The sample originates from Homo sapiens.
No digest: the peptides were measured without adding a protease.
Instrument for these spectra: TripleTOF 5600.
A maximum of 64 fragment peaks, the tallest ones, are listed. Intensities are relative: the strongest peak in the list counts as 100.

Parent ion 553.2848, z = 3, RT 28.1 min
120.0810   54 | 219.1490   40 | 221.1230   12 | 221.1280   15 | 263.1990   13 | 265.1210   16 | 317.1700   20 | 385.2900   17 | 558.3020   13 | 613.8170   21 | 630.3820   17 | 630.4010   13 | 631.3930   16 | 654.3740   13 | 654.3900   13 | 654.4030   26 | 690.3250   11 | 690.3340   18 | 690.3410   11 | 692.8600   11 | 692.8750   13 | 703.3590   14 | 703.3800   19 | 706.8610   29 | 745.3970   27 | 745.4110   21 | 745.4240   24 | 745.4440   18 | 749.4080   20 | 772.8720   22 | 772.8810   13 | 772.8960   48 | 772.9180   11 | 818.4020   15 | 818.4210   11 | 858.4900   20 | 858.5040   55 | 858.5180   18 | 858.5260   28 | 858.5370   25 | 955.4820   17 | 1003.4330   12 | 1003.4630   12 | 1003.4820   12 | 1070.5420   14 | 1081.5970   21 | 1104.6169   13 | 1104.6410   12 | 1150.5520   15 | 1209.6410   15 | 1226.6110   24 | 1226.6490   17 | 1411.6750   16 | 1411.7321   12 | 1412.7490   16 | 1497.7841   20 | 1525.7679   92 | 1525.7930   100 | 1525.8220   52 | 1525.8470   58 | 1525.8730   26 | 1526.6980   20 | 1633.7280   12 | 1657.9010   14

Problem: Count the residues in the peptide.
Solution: 13 residues long.

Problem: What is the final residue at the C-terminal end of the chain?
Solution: Asparagine, written N.

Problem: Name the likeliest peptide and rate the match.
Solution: LGLRVDWDDRWIN
Estimated confidence: near certain, 99%

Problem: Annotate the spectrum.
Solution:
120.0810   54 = none | 219.1490   40 = none | 221.1230   12 = none | 221.1280   15 = none | 263.1990   13 = none | 265.1210   16 = none | 317.1700   20 = none | 385.2900   17 = none | 558.3020   13 = none | 613.8170   21 = b10²⁺ | 630.3820   17 = none | 630.4010   13 = none | 631.3930   16 = none | 654.3740   13 = none | 654.3900   13 = b6 | 654.4030   26 = none | 690.3250   11 = none | 690.3340   18 = none | 690.3410   11 = none | 692.8600   11 = none | 692.8750   13 = none | 703.3590   14 = y5 | 703.3800   19 = none | 706.8610   29 = b11²⁺ | 745.3970   27 = none | 745.4110   21 = none | 745.4240   24 = none | 745.4440   18 = none | 749.4080   20 = none | 772.8720   22 = none | 772.8810   13 = y12²⁺ | 772.8960   48 = none | 772.9180   11 = none | 818.4020   15 = y6 | 818.4210   11 = none | 858.4900   20 = none | 858.5040   55 = none | 858.5180   18 = none | 858.5260   28 = none | 858.5370   25 = none | 955.4820   17 = b8 | 1003.4330   12 = none | 1003.4630   12 = none | 1003.4820   12 = none | 1070.5420   14 = b9 | 1081.5970   21 = none | 1104.6169   13 = none | 1104.6410   12 = none | 1150.5520   15 = none | 1209.6410   15 = b10-NH3 | 1226.6110   24 = b10 | 1226.6490   17 = none | 1411.6750   16 = none | 1411.7321   12 = none | 1412.7490   16 = b11 | 1497.7841   20 = a12 | 1525.7679   92 = none | 1525.7930   100 = b12 | 1525.8220   52 = none | 1525.8470   58 = none | 1525.8730   26 = none | 1526.6980   20 = y12-H2O | 1633.7280   12 = none | 1657.9010   14 = none

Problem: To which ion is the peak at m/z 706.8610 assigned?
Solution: Peak m/z 706.8610 -> b11²⁺: the first 11 residues (LGLRVDWDDRW), charge 2+.

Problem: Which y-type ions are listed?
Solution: y5, y6 and y12.

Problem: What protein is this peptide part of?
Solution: Sodium/potassium-transporting ATPase subunit alpha-1 (ATP1A1, P05023), residues 884 to 896.

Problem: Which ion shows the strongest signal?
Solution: The annotation at m/z 1525.7930 is b12, which stands for the first 12 residues (LGLRVDWDDRWI), charge 1+.